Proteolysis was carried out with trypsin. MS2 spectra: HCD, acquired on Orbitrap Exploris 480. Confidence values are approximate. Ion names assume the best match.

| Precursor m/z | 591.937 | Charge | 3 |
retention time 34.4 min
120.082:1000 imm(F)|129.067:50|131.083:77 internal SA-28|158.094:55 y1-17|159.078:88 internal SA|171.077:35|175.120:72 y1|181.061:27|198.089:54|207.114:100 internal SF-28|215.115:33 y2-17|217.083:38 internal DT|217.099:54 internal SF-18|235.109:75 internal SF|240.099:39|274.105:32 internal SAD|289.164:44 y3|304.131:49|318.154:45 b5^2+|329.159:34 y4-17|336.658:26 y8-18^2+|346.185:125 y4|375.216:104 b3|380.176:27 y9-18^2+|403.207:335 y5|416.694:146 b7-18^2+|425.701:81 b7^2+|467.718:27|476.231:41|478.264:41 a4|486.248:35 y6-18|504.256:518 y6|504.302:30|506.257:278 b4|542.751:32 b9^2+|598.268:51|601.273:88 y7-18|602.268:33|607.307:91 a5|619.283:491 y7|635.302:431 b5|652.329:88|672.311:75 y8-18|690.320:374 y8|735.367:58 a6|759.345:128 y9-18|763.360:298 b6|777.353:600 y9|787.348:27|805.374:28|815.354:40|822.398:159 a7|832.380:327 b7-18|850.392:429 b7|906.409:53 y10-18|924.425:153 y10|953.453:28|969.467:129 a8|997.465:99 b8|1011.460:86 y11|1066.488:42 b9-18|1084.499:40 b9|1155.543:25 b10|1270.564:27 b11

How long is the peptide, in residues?
Number of residues: 17.

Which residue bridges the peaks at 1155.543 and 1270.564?
They sit 115.021 apart, and that matches aspartate (D) (residue mass 115.027).

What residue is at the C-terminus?
The residue is arginine (R).

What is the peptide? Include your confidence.
- RFAMEQSFSADTGGGGR 99%

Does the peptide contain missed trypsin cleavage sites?
The enzyme failed to cut after R1, giving a count of 1.

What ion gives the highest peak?
The ion at m/z 120.082 is imm(F), corresponding to the immonium ion of phenylalanine.

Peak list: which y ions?
y1, y3, y4, y5, y6, y7, y8, y9, y10 and y11.